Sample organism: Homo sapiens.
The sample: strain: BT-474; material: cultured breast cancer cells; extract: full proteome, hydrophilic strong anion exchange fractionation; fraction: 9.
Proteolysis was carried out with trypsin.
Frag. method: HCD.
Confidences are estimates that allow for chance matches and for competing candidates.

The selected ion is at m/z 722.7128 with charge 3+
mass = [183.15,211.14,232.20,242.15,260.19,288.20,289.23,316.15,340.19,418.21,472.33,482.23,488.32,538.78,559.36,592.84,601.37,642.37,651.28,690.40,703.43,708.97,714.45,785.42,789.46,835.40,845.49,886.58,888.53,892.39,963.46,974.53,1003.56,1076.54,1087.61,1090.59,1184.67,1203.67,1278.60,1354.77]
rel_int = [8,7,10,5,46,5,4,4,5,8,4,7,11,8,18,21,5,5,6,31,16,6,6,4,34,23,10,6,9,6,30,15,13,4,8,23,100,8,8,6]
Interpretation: (+43.01)-VQHQDALQISDVVMASLLR
Posterior probability: 0.99
Alternative assignments: none
Molecular formula: C92H156N28O30S; Explained intensity: 46%; Order not fixed by the main ion series: V1-D5, A6-L7, S16-L17, L18-R19
Labelled peaks: 242.15 (int(LQ)); 288.20 (y2); 316.15 (int(ISD)); 418.21 (b7^2+); 482.23 (b8^2+); 488.32 (y4); 538.78 (b9^2+); 559.36 (y5); 651.28 (b5); 690.40 (y6); 789.46 (y7); 835.40 (b7); 888.53 (y8); 963.46 (b8); 1003.56 (y9); 1076.54 (b9); 1090.59 (y10); 1203.67 (y11); 1278.60 (b11)